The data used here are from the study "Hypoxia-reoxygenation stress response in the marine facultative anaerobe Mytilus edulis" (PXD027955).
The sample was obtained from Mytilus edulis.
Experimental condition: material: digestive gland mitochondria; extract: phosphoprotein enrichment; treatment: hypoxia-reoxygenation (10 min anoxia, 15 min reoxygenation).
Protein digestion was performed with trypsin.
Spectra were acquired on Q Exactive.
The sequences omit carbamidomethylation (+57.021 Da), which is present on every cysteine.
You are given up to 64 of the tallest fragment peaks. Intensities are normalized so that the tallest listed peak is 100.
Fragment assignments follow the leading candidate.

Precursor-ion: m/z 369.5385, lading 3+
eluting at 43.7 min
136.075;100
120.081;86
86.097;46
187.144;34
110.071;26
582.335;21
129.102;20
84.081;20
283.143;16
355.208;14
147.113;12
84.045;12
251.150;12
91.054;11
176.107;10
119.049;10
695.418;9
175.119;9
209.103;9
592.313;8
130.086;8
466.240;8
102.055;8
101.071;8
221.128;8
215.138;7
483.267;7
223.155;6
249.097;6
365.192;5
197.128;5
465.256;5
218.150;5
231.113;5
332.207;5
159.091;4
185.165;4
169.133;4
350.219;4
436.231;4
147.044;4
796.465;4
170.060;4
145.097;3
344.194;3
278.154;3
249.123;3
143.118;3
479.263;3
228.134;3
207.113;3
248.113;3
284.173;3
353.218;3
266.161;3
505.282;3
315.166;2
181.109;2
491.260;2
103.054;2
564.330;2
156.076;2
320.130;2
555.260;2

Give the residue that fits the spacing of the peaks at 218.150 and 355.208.
A difference of 137.058 is observed; it matches histidine (H), residue mass 137.059.

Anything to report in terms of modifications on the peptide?
The answer is no.

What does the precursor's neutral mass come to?
A neutral mass of 1105.594 Da follows from (m/z − 1.00728) × 3.

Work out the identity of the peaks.
147.113 = y_1, 218.150 = y_2, 355.208 = y_3, 483.267 = y_4, 582.335 = y_5, 695.418 = y_6, 796.465 = y_7, 266.161 = y_7 3+, 129.102 = y_1-H2O, 130.086 = y_1-NH3, 465.256 = y_4-H2O, 466.240 = y_4-NH3, 283.143 = a_2, 181.109 = int. HA-CO, 187.144 = int. TL-CO, 197.128 = int. TL-H2O, 209.103 = int. HA, 215.138 = int. TL, 221.128 = int. FT-CO, 228.134 = int. VQ, 231.113 = int. FT-H2O, 249.123 = int. FT, 365.192 = int. VQH, 436.231 = int. VQHA, 84.045 = imm Q-NH3, 84.081 = imm K-NH3, 86.097 = imm L/I, 101.071 = imm Q, 110.071 = imm H, 120.081 = imm F, 136.075 = imm Y

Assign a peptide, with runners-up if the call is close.
YFTLVQHAK
Confidence in the match: near certain, 99%